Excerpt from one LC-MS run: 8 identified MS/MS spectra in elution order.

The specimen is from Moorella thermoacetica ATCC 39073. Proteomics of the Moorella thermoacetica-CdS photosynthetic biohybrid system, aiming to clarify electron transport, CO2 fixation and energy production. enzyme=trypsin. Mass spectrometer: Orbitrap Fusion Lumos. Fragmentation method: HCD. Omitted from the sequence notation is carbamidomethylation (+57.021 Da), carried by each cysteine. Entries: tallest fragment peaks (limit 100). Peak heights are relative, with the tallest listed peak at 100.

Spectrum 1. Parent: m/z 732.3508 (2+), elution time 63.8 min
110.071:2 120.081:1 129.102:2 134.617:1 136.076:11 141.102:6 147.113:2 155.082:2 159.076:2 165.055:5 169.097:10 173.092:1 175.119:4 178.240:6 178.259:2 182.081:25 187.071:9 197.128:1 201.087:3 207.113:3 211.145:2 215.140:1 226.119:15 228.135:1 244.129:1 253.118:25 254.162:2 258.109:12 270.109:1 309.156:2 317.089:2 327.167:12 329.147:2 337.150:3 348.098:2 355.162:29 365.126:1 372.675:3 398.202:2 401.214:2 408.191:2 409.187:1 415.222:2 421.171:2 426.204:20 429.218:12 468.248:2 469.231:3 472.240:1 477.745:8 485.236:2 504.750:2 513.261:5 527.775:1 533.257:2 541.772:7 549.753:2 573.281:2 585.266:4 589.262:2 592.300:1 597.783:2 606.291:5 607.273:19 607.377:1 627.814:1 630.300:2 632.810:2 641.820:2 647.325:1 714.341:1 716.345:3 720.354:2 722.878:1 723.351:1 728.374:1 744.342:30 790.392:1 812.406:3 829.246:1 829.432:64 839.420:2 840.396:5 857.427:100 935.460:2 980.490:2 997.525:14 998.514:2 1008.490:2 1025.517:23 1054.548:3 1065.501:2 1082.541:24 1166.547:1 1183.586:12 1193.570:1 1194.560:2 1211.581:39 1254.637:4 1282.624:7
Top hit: RPGDFGNLPAGEAY
Confidence: 0.99
Calculated mass: 1462.6841 Da | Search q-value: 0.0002
Fragment ions: 120.081 imm. F, 136.076 imm. Y, 141.102 internal PA-CO, 155.082 internal PG, 159.076 internal GE-CO, 169.097 internal PA, 173.092 internal EA-CO, 182.081 y1, 187.071 internal GE, 201.087 internal EA, 211.145 internal LP, 226.119 internal PAG, 228.135 internal NL, 253.118 y2, 254.162 b2, 258.109 internal AGE, 270.109 internal PGD, 329.147 internal AGEA, 355.162 internal PAGE, 372.675 b7++, 409.187 b4-NH3, 421.171 y4-H2O, 426.204 b4, 429.218 b8++, 469.231 b9-NH3++, 477.745 b9++, 504.750 b10-NH3++, 513.261 b10++, 533.257 b11-NH3++, 541.772 b11++, 573.281 b5, 589.262 y6-H2O, 597.783 b12-NH3++, 606.291 b12++, 607.273 y6, 630.300 b6, 632.810 b13-H2O++, 641.820 b13++, 716.345 a7, 720.354 y7, 723.351 parent-H2O++, 744.342 b7, 829.432 a8, 839.420 b8-H2O, 840.396 b8-NH3, 857.427 b8, 997.525 a10, 1008.490 b10-NH3, 1025.517 b10, 1054.548 a11, 1065.501 b11-NH3, 1082.541 b11, 1183.586 a12, 1193.570 b12-H2O, 1194.560 b12-NH3, 1211.581 b12, 1282.624 b13

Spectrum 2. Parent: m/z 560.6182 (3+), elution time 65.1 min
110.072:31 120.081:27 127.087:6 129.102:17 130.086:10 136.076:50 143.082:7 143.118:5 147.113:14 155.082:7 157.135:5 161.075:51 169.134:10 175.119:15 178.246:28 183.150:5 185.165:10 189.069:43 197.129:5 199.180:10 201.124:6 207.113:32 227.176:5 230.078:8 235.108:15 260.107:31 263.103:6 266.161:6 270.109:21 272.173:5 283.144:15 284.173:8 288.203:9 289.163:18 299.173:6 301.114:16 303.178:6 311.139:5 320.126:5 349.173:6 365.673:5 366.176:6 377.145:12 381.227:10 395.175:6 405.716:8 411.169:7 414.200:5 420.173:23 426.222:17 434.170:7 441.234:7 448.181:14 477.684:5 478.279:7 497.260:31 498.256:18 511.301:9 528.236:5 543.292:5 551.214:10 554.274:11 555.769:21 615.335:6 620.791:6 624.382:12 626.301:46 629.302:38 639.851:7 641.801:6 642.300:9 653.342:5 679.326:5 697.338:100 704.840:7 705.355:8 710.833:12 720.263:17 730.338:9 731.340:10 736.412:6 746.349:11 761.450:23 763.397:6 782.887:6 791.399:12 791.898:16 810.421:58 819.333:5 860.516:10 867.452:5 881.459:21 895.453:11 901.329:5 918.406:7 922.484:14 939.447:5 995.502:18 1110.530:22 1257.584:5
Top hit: PGDMGFDVVHLNLHK as its M+1 isotope
Confidence: 0.90
Calculated mass: 1677.8297 Da
Fragment ions: 110.072 imm. H, 120.081 imm. F, 127.087 a2, 129.102 y1-H2O, 130.086 y1-NH3, 147.113 y1, 155.082 b2, 266.161 y2-H2O, 270.109 b3, 284.173 y2, 381.227 y6++, 511.301 y4, 528.236 b10++, 554.274 parent-H2O+++, 624.382 y5, 639.851 y11++, 641.801 b12++, 642.300 b12++ iso1, 720.263 b7, 761.450 y6, 782.887 y14-NH3++, 791.399 y14++, 791.898 y14++ iso1, 819.333 b8, 860.516 y7, 918.406 b9

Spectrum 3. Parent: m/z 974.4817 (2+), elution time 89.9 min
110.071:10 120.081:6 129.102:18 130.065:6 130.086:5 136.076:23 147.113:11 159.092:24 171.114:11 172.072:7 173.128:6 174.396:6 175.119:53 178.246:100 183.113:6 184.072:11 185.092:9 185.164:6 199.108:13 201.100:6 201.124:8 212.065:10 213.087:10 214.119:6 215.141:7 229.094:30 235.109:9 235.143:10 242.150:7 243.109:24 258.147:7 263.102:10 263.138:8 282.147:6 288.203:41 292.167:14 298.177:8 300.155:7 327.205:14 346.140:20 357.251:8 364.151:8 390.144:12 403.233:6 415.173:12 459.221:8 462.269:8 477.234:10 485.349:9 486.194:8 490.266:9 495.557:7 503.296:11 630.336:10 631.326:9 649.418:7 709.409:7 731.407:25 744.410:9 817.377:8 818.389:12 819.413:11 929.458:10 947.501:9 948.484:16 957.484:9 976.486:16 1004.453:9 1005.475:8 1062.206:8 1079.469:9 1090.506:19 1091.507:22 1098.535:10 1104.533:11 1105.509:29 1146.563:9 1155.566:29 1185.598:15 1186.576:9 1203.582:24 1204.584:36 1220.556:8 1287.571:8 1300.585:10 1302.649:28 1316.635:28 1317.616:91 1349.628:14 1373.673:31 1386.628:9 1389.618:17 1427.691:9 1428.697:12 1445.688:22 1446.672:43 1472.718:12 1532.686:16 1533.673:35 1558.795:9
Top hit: NGAM[+15.9949]LQIIDEDTLNDLR as its M+1 isotope
Confidence: 0.95
Calculated mass: 1945.9415 Da | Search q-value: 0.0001
Fragment ions: 172.072 b2, 175.119 y1, 243.109 b3, 288.203 y2, 390.144 b4, 403.233 y3, 486.194 b5-NH3, 731.407 y6, 1090.506 y9, 1091.507 y9 iso1, 1185.598 y10-H2O, 1186.576 y10-NH3, 1203.582 y10, 1204.584 y10 iso1, 1300.585 b12-NH3, 1317.616 b12, 1427.691 y12-NH3, 1428.697 y12-NH3 iso1

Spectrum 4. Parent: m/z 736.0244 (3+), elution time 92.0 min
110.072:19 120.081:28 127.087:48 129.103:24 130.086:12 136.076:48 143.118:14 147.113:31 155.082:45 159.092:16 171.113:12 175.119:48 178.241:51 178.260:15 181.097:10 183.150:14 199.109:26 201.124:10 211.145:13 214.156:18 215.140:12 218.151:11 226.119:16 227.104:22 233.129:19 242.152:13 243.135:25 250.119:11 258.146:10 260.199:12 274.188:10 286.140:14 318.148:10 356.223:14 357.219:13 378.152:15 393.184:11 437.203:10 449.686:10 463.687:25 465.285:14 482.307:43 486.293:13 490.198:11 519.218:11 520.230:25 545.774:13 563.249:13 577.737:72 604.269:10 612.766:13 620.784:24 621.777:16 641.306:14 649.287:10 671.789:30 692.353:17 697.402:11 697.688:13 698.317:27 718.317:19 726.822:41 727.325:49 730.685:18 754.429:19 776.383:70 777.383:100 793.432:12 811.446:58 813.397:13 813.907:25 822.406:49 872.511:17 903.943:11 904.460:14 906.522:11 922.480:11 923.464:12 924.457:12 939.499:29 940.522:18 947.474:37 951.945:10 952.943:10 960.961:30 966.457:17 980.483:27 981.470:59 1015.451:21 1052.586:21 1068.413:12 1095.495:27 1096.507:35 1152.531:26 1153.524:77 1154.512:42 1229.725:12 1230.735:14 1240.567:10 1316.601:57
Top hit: DGINYPVEIDLQGGSQPPLR plus a potassium ion in place of a proton (+37.956 Da), site not determined
Confidence: 0.90
Fragment ions: 136.076 imm. Y, 175.119 y1, 258.146 a3, 286.140 b3, 465.285 y4-NH3, 482.307 y4, 563.249 b5, 697.402 y6, 754.429 y7, 793.432 y8-H2O, 811.446 y8, 813.397 y15-H2O++, 813.907 y15-NH3++, 822.406 y15++, 903.943 y16++, 922.480 y9-NH3, 939.499 y9, 951.945 y17-H2O++, 960.961 y17++, 1052.586 y10

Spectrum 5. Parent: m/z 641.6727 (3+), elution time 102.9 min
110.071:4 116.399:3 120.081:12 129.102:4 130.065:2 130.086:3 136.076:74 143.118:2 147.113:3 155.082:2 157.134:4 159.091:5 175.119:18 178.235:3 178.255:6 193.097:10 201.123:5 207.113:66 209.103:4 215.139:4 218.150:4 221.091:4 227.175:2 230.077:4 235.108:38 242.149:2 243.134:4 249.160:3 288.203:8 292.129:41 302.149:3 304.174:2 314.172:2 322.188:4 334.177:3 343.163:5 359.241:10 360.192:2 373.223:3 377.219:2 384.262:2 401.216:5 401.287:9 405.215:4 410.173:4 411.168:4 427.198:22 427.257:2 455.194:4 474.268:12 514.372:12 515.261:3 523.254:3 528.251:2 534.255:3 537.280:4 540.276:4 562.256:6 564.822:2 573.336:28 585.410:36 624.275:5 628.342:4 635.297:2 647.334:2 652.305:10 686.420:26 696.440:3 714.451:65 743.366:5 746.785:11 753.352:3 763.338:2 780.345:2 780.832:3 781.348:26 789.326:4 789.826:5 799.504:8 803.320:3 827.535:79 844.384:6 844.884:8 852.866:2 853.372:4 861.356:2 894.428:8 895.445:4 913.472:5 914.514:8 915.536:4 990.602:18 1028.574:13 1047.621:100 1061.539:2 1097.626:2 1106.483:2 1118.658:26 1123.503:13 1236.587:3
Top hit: HALSQDEINDLLVDLAR as its M+1 isotope
Confidence: 0.99
Calculated mass: 1920.9905 Da | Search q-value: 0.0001
Fragment ions: 110.071 imm. H, 175.119 y1, 209.103 b2, 304.174 b3-H2O, 322.188 b3, 343.163 internal IND, 359.241 y3, 474.268 y4, 537.280 b5, 562.256 b10++, 573.336 y5, 652.305 b6, 686.420 y6, 753.352 a7, 763.338 b7-H2O, 781.348 b7, 799.504 y7, 894.428 b8, 1028.574 y9, 1106.483 b10-NH3, 1123.503 b10, 1236.587 b11

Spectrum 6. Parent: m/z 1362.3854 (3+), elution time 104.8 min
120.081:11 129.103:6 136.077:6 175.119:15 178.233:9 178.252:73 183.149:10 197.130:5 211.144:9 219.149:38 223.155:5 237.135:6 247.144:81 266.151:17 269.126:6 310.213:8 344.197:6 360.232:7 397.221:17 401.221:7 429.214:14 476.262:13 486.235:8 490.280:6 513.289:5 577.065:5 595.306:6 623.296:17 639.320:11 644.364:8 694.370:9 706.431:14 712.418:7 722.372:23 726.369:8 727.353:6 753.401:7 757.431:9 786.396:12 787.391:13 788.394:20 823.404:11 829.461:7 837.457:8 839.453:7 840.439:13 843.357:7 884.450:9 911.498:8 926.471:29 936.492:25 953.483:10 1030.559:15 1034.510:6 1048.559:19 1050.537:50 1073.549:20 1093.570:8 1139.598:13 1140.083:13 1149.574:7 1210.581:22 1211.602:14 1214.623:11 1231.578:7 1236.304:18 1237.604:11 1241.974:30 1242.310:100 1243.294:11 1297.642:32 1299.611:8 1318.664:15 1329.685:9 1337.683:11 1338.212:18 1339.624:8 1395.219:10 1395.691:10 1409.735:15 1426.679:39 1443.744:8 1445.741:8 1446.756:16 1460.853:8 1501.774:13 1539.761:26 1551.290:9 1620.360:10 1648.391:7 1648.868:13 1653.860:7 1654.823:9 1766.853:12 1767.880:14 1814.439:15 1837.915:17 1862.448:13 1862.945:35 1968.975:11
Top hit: VFIPPAYGHVTINPGNKPLVMANLIESHFSSLYGPFR as its M+2 isotope
Confidence: 0.95
Calculated mass: 4082.1240 Da | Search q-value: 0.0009
Fragment ions: 120.081 imm. F, 136.077 imm. Y, 175.119 y1, 219.149 a2, 247.144 b2, 266.151 internal PPA, 269.126 internal NPG, 310.213 internal PLV, 344.197 internal LVM, 360.232 b3, 397.221 internal PGNK, 429.214 internal PPAY, 476.262 y4, 486.235 internal PPAYG, 623.296 internal PPAYGH, 639.320 y5, 839.453 y7, 926.471 y8, 1034.510 y18++, 1073.549 y9, 1139.598 y20++, 1210.581 y10, 1241.974 y34+++, 1242.310 y34+++ iso1, 1297.642 y11, 1337.683 y24++, 1409.735 b13, 1426.679 y12, 1501.774 y27++, 1539.761 y13, 1551.290 y28++, 1766.853 y15, 1837.915 y16, 1862.448 y34++, 1862.945 y34++ iso1, 1968.975 y17

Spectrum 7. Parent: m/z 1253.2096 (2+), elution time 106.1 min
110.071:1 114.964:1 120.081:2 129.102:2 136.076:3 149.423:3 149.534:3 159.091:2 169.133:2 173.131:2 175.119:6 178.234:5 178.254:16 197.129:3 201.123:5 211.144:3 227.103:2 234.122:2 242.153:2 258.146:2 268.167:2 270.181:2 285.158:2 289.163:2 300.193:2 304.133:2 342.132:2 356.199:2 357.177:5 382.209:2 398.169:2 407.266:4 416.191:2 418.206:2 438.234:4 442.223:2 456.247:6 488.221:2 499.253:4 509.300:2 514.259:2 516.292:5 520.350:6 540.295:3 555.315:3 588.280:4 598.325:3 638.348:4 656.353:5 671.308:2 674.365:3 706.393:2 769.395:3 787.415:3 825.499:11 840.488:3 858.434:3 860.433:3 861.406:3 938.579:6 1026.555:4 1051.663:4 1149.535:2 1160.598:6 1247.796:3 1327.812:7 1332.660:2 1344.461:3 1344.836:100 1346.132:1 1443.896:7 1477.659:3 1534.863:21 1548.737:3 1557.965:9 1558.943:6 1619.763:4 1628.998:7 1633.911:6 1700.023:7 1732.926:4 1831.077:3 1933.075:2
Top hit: TVVSSVTMAANVPPVILPLVNINR as its M+1 isotope
Confidence: 0.90
Calculated mass: 2503.4196 Da | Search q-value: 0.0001
Fragment ions: 169.133 internal VP-CO, 173.131 a2, 175.119 y1, 197.129 internal VP, 201.123 b2, 211.144 internal LP, 285.158 internal ANV, 289.163 y2, 300.193 b3, 304.133 internal TMA, 382.209 internal ANVP, 407.266 internal PPVI, 456.247 b5-H2O, 499.253 y4-NH3, 516.292 y4, 520.350 internal PPVIL, 555.315 b6-H2O, 598.325 y5-NH3, 656.353 b7-H2O, 674.365 b7, 787.415 b8-H2O, 825.499 y7, 858.434 b9-H2O, 938.579 y8, 1051.663 y9, 1160.598 b12, 1247.796 y11, 1327.812 y12-NH3, 1344.836 y12, 1443.896 y13, 1557.965 y14, 1628.998 y15, 1700.023 y16, 1831.077 y17

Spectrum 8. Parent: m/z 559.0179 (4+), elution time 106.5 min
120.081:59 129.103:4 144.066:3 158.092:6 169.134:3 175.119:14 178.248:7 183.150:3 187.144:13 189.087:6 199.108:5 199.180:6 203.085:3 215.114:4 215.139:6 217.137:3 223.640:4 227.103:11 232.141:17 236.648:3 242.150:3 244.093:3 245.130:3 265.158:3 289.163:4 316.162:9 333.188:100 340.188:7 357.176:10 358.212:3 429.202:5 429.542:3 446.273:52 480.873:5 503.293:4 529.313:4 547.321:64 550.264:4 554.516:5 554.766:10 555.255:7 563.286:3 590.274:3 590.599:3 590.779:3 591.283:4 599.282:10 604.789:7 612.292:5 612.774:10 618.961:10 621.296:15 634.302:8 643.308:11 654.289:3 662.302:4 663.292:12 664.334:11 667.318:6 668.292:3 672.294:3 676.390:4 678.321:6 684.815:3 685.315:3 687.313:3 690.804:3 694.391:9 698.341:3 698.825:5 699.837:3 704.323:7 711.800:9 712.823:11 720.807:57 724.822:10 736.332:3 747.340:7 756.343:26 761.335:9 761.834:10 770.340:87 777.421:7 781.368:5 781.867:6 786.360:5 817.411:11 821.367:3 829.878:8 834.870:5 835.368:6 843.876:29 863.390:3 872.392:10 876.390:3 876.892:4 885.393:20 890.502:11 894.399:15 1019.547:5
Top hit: DTDKPFLMPIEDVFTITGR, carrying a calcium ion in place of two protons (+37.947 Da) at an undetermined site
Confidence: 0.90
Fragment ions: 120.081 imm. F, 158.092 y1-NH3, 175.119 y1, 187.144 internal TI-CO, 189.087 a2, 215.114 y2-NH3, 215.139 internal TI, 223.640 y4++, 232.141 y2, 245.130 internal PF, 265.158 y5-H2O++, 316.162 y3-NH3, 333.188 y3, 358.212 internal PFL, 446.273 y4, 529.313 y5-H2O, 547.321 y5, 554.516 parent-H2O++++, 554.766 parent-NH3++++, 634.302 y11-H2O++, 643.308 y11++, 654.289 b11-H2O++, 663.292 b11++, 694.391 y6, 704.323 b6, 711.800 b12-H2O++, 720.807 b12++, 761.335 b13-H2O++, 761.834 b13-NH3++, 770.340 b13++, 817.411 b7, 834.870 b14-H2O++, 835.368 b14-NH3++, 843.876 b14++, 885.393 b15-H2O++, 894.399 b15++